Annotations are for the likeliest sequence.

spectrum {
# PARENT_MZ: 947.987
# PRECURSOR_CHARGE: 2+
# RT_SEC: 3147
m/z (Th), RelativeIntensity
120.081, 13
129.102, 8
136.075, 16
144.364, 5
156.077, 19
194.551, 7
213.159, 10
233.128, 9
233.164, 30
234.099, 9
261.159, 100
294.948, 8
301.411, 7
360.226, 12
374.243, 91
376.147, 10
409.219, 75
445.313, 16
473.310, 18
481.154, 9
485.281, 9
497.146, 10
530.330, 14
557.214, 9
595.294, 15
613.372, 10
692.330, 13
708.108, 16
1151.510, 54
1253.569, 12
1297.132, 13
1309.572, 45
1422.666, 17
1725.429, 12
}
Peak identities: y1 = 156.077, y4 = 409.219, y5 = 595.294, y10 = 1151.510, y12 = 1309.572, y13 = 1422.666, b2 = 261.159, b3 = 374.243, b4 = 473.310, a2 = 233.164, a4 = 445.313, LV internal = 213.159, FLV internal = 360.226, F immonium = 120.081
Peptide matches:
#1 IFLVLGTPNEDTWPGVH	high, 99%
Modified residues: none
Formula: C89H131N21O25
Calculated monoisotopic mass: 1893.9625 Da
Bond coverage: 8 of 16
Observed mass: 1893.959 Da
Order taken from the database: I1-F2, G6-T7, P8-T12, P14-V16

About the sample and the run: Sample species: Homo sapiens. Tandem mass spectra were obtained by HCD.